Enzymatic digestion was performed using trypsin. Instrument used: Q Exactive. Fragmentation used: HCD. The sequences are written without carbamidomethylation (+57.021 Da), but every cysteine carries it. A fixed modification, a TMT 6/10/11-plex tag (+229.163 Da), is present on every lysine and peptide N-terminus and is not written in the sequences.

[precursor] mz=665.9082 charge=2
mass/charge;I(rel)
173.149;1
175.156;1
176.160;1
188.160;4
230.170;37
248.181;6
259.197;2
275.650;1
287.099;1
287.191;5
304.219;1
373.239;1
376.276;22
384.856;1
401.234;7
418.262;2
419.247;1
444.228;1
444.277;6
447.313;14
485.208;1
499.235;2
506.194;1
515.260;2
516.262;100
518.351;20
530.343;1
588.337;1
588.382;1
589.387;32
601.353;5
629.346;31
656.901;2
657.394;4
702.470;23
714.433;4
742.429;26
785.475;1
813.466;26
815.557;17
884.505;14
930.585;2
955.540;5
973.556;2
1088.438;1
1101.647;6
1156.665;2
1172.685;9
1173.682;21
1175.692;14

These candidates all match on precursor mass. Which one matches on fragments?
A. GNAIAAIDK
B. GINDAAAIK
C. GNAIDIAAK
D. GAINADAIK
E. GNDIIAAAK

E.

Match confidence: confident
Peak labels:
230.17: tag ion
259.20: a1
287.19: b1
373.24: a2
376.28: y1
401.23: b2
447.31: y2
499.24: b3-NH3
516.26: b3
518.35: y3
589.39: y4
601.35: a4
629.35: b4
656.90: prec-H2O++
657.39: prec-NH3++
702.47: y5
714.43: a5
742.43: b5
785.48: a6
813.47: b6
815.56: y6
884.51: b7
930.59: y7
955.54: b8